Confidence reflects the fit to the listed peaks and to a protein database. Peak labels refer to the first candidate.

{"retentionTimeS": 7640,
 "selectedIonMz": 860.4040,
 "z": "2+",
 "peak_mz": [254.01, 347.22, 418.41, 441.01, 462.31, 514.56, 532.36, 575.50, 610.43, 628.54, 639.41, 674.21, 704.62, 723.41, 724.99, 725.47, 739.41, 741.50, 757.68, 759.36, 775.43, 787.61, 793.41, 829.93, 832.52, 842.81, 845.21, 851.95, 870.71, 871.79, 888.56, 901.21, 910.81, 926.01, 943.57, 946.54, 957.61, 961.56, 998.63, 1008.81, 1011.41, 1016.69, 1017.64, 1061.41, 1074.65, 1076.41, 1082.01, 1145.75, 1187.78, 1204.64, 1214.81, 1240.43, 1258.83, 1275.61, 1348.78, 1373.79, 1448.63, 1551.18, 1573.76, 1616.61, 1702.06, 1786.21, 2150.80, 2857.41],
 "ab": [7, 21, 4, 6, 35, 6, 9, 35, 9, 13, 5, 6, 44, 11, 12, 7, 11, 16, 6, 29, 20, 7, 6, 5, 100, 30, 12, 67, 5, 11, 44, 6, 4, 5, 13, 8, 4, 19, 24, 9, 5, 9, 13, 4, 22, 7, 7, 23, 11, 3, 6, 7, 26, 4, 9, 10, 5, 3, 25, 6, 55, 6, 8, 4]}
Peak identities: 254.01 [b3-H2O], 347.22 [y3], 462.31 [y4], 575.50 [y5], 628.54 [b6-H2O], 704.62 [y6], 724.99 [y13 2+], 741.50 [b7-H2O], 759.36 [b7], 775.43 [y7], 832.52 [y8], 870.71 [b8-H2O], 888.56 [b8], 943.57 [y9-H2O], 961.56 [y9], 998.63 [b10-H2O], 1016.69 [b10], 1074.65 [y10], 1145.75 [b11], 1187.78 [y11], 1258.83 [b12], 1373.79 [b13], 1448.63 [y13], 1573.76 [b15]
Best match: GLTTC[Carbamidomethyl]LLEGAELDAEK - 99%
Calculated monoisotopic mass: 1718.8397 Da
Intensity explained: 59%
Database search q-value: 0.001
Taxon: Desulfonema limicola
Order not fixed by the main ion series: G1-T3, T4-C5, A14-E15

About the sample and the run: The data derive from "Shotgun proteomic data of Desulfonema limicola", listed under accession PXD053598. Source species: Desulfonema limicola str. Jadebusen. Sample conditions: strain: Jadebusen; material: cells; extract: whole-cell urea/thiourea lysate, tryptic in-solution digest (shotgun). Digestion: trypsin. Instrument of acquisition: Bruker Daltonics amaZon series. Expect fragment mass errors of up to 0.5 m/z.